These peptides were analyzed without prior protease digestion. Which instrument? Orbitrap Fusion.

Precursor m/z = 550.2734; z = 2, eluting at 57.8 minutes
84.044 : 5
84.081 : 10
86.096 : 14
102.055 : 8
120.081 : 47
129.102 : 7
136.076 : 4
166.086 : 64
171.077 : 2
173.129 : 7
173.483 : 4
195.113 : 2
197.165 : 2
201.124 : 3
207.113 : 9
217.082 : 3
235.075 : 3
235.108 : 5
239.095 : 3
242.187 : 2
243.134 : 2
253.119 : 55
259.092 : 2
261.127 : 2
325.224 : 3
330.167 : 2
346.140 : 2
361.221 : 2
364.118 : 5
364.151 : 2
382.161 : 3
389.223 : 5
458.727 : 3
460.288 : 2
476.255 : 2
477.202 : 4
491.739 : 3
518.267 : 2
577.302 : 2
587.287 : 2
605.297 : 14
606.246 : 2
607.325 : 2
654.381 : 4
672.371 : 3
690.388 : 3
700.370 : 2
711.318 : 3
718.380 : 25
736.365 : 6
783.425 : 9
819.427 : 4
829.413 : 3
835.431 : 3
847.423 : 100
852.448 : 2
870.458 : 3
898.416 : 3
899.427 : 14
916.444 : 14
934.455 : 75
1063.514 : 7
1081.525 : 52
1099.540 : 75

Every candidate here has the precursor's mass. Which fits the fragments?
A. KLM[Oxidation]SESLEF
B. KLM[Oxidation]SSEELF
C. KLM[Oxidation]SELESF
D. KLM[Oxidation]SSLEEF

Option C. Count the b and y ions that match: 7 for A, 6 for B, 11 for C and 6 for D.

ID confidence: 99%
Identified fragments: 84.044 (immonium E-H2O), 84.081 (immonium K-NH3), 86.096 (immonium L/I), 102.055 (immonium E), 120.081 (immonium F), 166.086 (y1), 217.082 (int. SE), 235.075 (int. M[Oxidation]S), 235.108 (y2-H2O), 242.187 (b2), 243.134 (int. EL), 253.119 (y2), 261.127 (int. LM[Oxidation]), 325.224 (b3-CH4SO), 330.167 (int. SEL), 364.118 (int. M[Oxidation]SE), 364.151 (y3-H2O), 382.161 (y3), 389.223 (b3), 458.727 (b8-H2O^2), 476.255 (b4), 477.202 (int. LM[Oxidation]SE), 577.302 (a5), 587.287 (b5-H2O), 605.297 (b5), 654.381 (b6-CH4SO), 690.388 (a6), 700.370 (b6-H2O), 711.318 (y6), 718.380 (b6), 783.425 (b7-CH4SO), 819.427 (a7), 829.413 (b7-H2O), 847.423 (b7), 870.458 (b8-CH4SO), 916.444 (b8-H2O), 934.455 (b8), 1099.540 (p)